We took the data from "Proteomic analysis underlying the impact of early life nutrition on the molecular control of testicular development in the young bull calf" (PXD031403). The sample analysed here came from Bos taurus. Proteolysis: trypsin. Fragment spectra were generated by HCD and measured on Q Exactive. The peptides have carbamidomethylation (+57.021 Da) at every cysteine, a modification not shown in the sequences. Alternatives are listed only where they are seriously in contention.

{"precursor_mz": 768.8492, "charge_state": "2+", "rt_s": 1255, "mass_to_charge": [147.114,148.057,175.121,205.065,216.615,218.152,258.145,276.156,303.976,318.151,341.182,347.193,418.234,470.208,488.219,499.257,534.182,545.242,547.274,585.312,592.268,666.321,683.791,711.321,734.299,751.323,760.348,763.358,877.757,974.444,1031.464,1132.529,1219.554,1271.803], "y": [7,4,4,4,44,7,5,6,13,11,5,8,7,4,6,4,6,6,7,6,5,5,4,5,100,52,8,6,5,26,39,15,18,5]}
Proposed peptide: LGM(+15.99)STGPNSEEAAEK - 0.99
Modifications: oxidation on M3
Formula: C61H101N17O27S
Mass error: +4.2 ppm
Matched intensity: 41%
Cleavages seen: 11 of 14
Precursor neutral mass: 1535.684 Da
Peak annotations:
- 147.114: y1
- 258.145: y2-H2O
- 276.156: y2
- 318.151: b3
- 341.182: b4-CH4SO
- 347.193: y3
- 418.234: y4
- 488.219: b5-H2O
- 499.257: b6-CH4SO
- 545.242: b6-H2O
- 547.274: y5
- 683.791: y13 2+
- 760.348: parent-NH3 2+
- 763.358: y7
- 974.444: y9
- 1031.464: y10
- 1132.529: y11
- 1219.554: y12